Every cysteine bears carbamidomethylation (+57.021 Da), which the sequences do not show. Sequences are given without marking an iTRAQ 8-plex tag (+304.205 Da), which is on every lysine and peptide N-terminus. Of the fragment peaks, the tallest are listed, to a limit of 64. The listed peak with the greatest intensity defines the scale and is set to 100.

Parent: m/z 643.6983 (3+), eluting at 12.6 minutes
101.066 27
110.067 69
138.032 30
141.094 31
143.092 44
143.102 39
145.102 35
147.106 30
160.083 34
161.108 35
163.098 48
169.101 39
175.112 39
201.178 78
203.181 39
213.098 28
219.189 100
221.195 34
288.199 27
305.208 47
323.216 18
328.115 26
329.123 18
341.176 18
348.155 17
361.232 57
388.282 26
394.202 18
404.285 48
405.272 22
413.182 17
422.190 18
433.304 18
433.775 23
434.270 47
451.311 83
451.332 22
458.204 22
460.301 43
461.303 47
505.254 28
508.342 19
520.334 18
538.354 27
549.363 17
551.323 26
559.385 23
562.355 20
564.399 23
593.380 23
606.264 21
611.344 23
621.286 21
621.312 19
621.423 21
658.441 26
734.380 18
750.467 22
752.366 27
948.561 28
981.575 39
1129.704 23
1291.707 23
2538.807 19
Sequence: VM(ox)SNQEAVDAIK (prob. 90%)
Intensity explained: 13%; Neutral mass: 1928.073 Da; Order not fixed by the main ion series: N4-V8, D9-A10
Assigned peaks:
101.066 27 n/a
110.067 69 n/a
138.032 30 n/a
141.094 31 n/a
143.092 44 n/a
143.102 39 n/a
145.102 35 n/a
147.106 30 n/a
160.083 34 n/a
161.108 35 n/a
163.098 48 n/a
169.101 39 n/a
175.112 39 n/a
201.178 78 n/a
203.181 39 n/a
213.098 28 n/a
219.189 100 n/a
221.195 34 n/a
288.199 27 n/a
305.208 47 n/a
323.216 18 n/a
328.115 26 n/a
329.123 18 n/a
341.176 18 n/a
348.155 17 n/a
361.232 57 n/a
388.282 26 n/a
394.202 18 n/a
404.285 48 b1
405.272 22 n/a
413.182 17 n/a
422.190 18 n/a
433.304 18 y1-H2O
433.775 23 n/a
434.270 47 n/a
451.311 83 y1
451.332 22 n/a
458.204 22 n/a
460.301 43 n/a
461.303 47 n/a
505.254 28 n/a
508.342 19 n/a
520.334 18 n/a
538.354 27 n/a
549.363 17 n/a
551.323 26 b2
559.385 23 n/a
562.355 20 n/a
564.399 23 y2
593.380 23 n/a
606.264 21 n/a
611.344 23 n/a
621.286 21 n/a
621.312 19 n/a
621.423 21 n/a
658.441 26 n/a
734.380 18 b4-H2O
750.467 22 y4
752.366 27 n/a
948.561 28 n/a
981.575 39 n/a
1129.704 23 n/a
1291.707 23 y9
2538.807 19 n/a

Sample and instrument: Sample from Arachis hypogaea. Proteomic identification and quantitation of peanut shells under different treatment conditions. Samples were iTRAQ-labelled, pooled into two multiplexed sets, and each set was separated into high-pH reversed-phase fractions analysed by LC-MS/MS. Recorded for this sample: run type: fraction series; material: shell; extract: high-pH reversed-phase peptide fraction; itraq channels: mixed treatment conditions. Digestion was done with trypsin. Mass spectrometer used: TripleTOF 5600.